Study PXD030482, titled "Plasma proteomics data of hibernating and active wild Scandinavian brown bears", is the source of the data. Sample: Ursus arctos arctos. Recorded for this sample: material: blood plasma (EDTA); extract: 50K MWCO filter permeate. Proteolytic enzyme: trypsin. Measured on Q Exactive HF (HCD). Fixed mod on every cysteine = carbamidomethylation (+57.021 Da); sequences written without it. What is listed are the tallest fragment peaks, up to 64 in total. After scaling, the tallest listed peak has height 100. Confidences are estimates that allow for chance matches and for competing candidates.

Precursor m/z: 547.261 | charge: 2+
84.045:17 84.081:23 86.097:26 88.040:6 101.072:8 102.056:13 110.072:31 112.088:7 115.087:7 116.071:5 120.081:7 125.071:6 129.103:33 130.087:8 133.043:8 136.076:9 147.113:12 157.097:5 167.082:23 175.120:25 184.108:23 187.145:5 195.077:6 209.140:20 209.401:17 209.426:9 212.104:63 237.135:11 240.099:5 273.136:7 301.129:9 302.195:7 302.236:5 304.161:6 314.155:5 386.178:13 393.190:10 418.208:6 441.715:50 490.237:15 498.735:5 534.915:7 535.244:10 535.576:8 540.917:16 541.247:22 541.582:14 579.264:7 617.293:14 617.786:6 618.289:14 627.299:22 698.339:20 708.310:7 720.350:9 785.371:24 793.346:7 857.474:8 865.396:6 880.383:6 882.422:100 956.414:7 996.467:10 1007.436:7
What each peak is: 175.120 (y1+ +R); 304.161 (y2+ +E); 490.237 (y3+ +W); 627.299 (y4+ +H); 314.155 (y4++); 698.339 (y5+ +A); 785.371 (y6+ +S); 393.190 (y6++); 882.422 (y7+ +P); 441.715 (y7++); 996.467 (y8+ +N); 498.735 (y8++); 212.104 (b2+ +PN); 865.396 (y7-NH3+); 195.077 (b2-NH3+); 184.108 (a2+); 708.310 (internal-PSAHWE); 84.045 (E-H2O immonium); 102.056 (E immonium); 110.072 (H immonium); 112.088 (R-NH3 immonium)
Putative peptide: PNPSAHWER
Confidence in the match: secure, 99%
Modifications: none
Molecular formula: C48H68N16O14
Calculated monoisotopic mass: 1092.5101 Da
Cleavages seen: 8 of 8
Observed mass: 1092.507 Da
Residues the ladder does not order: none